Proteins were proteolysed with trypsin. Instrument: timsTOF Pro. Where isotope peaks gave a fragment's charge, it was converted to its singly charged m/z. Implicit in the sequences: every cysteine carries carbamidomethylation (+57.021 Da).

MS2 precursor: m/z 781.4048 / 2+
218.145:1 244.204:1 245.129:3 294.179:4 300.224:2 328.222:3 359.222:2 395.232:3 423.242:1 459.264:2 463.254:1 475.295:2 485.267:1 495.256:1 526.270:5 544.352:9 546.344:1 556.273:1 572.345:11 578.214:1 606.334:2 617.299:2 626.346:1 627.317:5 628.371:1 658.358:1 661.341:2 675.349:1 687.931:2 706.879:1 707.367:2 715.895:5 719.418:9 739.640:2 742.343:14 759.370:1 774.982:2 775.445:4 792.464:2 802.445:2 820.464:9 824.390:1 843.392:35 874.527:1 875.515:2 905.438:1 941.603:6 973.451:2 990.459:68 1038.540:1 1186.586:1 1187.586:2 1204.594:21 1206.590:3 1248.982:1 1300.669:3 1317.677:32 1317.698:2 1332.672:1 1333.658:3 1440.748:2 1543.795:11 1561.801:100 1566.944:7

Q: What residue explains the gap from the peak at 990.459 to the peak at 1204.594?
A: With a residue mass of 214.132, lysine (K) with hydroxyisobutyrylation matches the gap of 214.135.

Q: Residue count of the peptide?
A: 12 residues.

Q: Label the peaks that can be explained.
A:
245.129: b2
294.179: y2
328.222: LK(+86.04) internal
395.232: y3
463.254: K(+86.04)FT internal
475.295: LK(+86.04)F internal
526.270: y4
544.352: a4
572.345: b4
627.317: y5
706.879: y11-H2O²⁺
707.367: y11-NH3²⁺
719.418: b5
742.343: y6
792.464: a6
802.445: b6-H2O
820.464: b6
843.392: y7
990.459: y8
1186.586: y9-H2O
1204.594: y9
1317.677: y10
1561.801: prec

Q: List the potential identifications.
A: MLLK(+86.04)FTDTMTFK, high, 90%